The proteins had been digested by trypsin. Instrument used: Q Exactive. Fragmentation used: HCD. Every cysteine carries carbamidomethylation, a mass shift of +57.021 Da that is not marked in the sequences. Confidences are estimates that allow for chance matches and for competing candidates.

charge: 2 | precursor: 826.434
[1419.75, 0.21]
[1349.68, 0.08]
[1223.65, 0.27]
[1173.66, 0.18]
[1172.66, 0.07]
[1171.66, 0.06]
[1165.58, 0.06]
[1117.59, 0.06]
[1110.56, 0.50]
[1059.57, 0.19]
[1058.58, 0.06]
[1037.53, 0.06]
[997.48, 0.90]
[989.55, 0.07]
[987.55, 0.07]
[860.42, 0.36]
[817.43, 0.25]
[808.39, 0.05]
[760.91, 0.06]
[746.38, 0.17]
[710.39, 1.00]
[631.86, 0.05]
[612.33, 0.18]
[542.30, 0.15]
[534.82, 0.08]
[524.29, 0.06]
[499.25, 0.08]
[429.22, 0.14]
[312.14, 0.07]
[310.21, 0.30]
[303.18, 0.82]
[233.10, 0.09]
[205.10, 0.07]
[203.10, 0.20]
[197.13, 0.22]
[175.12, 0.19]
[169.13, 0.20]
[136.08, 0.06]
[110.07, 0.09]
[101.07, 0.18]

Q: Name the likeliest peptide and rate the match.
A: MTPVLLHNSQLDQR
Certainty: 99%

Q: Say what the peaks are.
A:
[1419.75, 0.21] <y12>
[1349.68, 0.08] <b12>
[1223.65, 0.27] <y10>
[1173.66, 0.18] <unknown>
[1172.66, 0.07] <unknown>
[1171.66, 0.06] <unknown>
[1165.58, 0.06] <unknown>
[1117.59, 0.06] <unknown>
[1110.56, 0.50] <y9>
[1059.57, 0.19] <unknown>
[1058.58, 0.06] <unknown>
[1037.53, 0.06] <unknown>
[997.48, 0.90] <y8>
[989.55, 0.07] <unknown>
[987.55, 0.07] <unknown>
[860.42, 0.36] <y7>
[817.43, 0.25] <prec-H2O 2+>
[808.39, 0.05] <unknown>
[760.91, 0.06] <y13 2+>
[746.38, 0.17] <y6>
[710.39, 1.00] <y12 2+>
[631.86, 0.05] <unknown>
[612.33, 0.18] <y10 2+>
[542.30, 0.15] <b5>
[534.82, 0.08] <unknown>
[524.29, 0.06] <b5-H2O>
[499.25, 0.08] <y8 2+>
[429.22, 0.14] <b4>
[312.14, 0.07] <b3-H2O>
[310.21, 0.30] <int(PVL)>
[303.18, 0.82] <y2>
[233.10, 0.09] <b2>
[205.10, 0.07] <a2>
[203.10, 0.20] <unknown>
[197.13, 0.22] <int(PV)>
[175.12, 0.19] <y1>
[169.13, 0.20] <int(PV-CO)>
[136.08, 0.06] <unknown>
[110.07, 0.09] <immonium H>
[101.07, 0.18] <immonium Q>